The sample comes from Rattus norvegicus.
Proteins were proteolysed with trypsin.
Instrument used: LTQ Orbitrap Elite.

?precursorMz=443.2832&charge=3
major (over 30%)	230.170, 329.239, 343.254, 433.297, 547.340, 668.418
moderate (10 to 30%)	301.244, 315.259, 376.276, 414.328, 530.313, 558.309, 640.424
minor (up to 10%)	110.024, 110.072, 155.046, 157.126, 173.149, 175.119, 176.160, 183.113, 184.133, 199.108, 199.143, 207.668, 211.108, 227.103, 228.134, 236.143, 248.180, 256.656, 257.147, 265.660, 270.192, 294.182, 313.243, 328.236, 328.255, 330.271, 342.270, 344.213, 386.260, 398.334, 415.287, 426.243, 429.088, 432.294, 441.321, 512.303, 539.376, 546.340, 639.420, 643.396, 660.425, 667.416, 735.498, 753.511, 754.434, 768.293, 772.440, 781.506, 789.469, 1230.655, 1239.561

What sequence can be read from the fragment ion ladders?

Neutral mass 1326.828 Da (precursor m/z 443.2832, 3+).

y series read C-terminus first; origin at water plus a proton (19.018):
y1 376.276: +357.258 = K(+229.16)
y2 433.297: +57.021 = G
y3 547.340: +114.043 = N
y4 660.425: +113.085 = L/I
y5 789.469: +129.044 = E
From the end of the y ladder to the whole peptide (MH+): 538.37 = a gap, left open

Take a proton (1.007) as the start and read the b series from the N-terminus:
b1 329.239: +328.232 = V with the terminal +229.16
b3 539.376: +210.137 = a gap that could be L/I + P
b4 668.418: +129.042 = E
b5 781.506: +113.088 = L/I
Step from the final b ion to the whole peptide (MH+ - H2O): 528.32 = a gap, left open

Result: (tmt)-V<gap 210.137>ELNGK(tmt), incomplete where a mass is shown. Each L may be isoleucine.

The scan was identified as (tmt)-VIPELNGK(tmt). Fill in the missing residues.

IP accounts for the 210.137 gap (calc. 210.137).
Whole peptide: calculated 1326.828 Da, measured 1326.828.

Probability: 99%
Identified fragments: 199.108 = internal-PE-CO | 227.103 = internal-PE | 228.134 = internal-LN | 230.170 = cleaved tag | 265.660 = y(3)-NH3++ | 301.244 = a(1) | 329.239 = b(1) | 376.276 = y(1) | 414.328 = a(2) | 415.287 = y(2)-H2O | 433.297 = y(2) | 530.313 = y(3)-NH3 | 539.376 = b(3) | 547.340 = y(3) | 640.424 = a(4) | 643.396 = y(4)-NH3 | 660.425 = y(4) | 668.418 = b(4) | 753.511 = a(5) | 772.440 = y(5)-NH3 | 781.506 = b(5) | 789.469 = y(5)